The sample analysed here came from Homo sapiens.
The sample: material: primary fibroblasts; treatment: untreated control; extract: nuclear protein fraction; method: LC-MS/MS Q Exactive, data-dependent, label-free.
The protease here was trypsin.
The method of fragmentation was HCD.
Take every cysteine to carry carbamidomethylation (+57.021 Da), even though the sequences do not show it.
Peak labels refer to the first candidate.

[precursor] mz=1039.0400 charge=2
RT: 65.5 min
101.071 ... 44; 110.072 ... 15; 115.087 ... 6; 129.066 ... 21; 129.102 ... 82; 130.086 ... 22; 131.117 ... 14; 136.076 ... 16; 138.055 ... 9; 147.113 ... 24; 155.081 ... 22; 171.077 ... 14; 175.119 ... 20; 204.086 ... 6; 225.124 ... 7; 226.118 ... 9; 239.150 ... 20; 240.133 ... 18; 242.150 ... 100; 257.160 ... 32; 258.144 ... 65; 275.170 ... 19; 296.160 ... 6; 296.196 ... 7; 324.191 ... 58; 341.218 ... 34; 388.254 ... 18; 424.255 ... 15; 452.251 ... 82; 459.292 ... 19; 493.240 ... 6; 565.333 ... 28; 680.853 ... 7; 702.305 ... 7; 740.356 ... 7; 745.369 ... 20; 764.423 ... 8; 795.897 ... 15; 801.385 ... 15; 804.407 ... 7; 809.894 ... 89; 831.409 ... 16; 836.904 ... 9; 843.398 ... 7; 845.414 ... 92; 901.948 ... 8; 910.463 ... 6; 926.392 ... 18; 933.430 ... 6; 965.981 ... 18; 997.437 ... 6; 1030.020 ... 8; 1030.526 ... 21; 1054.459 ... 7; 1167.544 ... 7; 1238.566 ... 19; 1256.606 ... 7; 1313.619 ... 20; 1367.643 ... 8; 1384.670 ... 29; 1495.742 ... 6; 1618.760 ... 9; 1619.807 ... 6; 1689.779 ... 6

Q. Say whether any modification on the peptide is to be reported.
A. Yes. Reportable: cyclisation to pyroglutamate on the N-terminus.

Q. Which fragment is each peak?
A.
m/z 147.113: y1+
m/z 275.170: y2+
m/z 388.254: y3+
m/z 459.292: y4+
m/z 804.407: y7+
m/z 1313.619: y11+
m/z 1384.670: y12+
m/z 324.191: b3+
m/z 452.251: b4+
m/z 565.333: b5+
m/z 764.423: b7+
m/z 680.853: b12++
m/z 745.369: b13++
m/z 1618.760: b14+
m/z 809.894: b14++
m/z 845.414: b15++
m/z 901.948: b16++
m/z 965.981: b17++
m/z 129.102: y1-H2O+
m/z 130.086: y1-NH3+
m/z 257.160: y2-H2O+
m/z 258.144: y2-NH3+
m/z 1367.643: y12-NH3+
m/z 801.385: b14-NH3++
m/z 836.904: b15-NH3++
m/z 296.196: a3+
m/z 424.255: a4+
m/z 1030.020: precursor-H2O++
m/z 1030.526: precursor-NH3++
m/z 242.150: int. LQ
m/z 341.218: int. VLQ
m/z 101.071: imm(Q)
m/z 110.072: imm(H)

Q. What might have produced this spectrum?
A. (pyro)-QVLQLQASHRESEEALQK (confident, 99%)

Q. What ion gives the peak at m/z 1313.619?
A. For m/z 1313.619, the assignment is y11+: the last 11 residues (SHRESEEALQK), charge 1+.